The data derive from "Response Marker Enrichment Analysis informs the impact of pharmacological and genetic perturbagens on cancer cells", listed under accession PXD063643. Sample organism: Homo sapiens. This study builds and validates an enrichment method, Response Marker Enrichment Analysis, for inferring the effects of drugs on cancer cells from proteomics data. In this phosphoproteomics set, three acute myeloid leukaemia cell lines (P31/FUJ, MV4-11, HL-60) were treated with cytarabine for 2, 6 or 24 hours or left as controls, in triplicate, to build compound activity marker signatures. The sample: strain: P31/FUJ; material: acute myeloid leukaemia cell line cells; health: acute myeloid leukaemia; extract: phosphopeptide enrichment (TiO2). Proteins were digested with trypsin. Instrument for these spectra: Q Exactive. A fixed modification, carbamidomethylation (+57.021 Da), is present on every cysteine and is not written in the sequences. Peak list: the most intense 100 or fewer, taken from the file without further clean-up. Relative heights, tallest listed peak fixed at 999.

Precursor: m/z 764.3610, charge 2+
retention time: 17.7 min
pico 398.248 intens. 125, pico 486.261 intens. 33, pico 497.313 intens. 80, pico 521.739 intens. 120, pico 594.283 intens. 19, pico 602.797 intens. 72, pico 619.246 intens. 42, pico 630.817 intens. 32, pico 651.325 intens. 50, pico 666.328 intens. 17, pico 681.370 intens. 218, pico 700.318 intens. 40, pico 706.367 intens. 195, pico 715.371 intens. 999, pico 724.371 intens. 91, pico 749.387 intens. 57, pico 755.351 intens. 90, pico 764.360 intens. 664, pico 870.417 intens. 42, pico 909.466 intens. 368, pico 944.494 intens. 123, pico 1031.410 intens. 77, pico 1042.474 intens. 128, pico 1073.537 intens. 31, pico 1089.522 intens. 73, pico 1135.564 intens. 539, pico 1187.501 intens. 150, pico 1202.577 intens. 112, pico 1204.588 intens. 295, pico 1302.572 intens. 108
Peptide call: KPS(ph)PEPEGEVGPPK (high, 90%)
Modified residues: phosphorylation on S3
Mass error: +3.7 ppm
Bond coverage: 7 of 13
Source protein: Interferon regulatory factor 2-binding protein 2 (IRF2BP2, Q7Z5L9)
Location: 358-371
Taxon: Homo sapiens
Measured neutral mass: 1526.707 Da
What each peak is: 398.248 [y4] | 497.313 [y5] | 602.797 [y12-H3PO4²⁺] | 619.246 [b5] | 651.325 [y13-H3PO4²⁺] | 700.318 [y13²⁺] | 715.371 [precursor-H3PO4²⁺] | 755.351 [precursor-H2O²⁺] | 764.360 [precursor²⁺] | 909.466 [y9] | 1031.410 [b9] | 1089.522 [b11-H3PO4] | 1135.564 [y11] | 1187.501 [b11] | 1204.588 [y12-H3PO4] | 1302.572 [y12]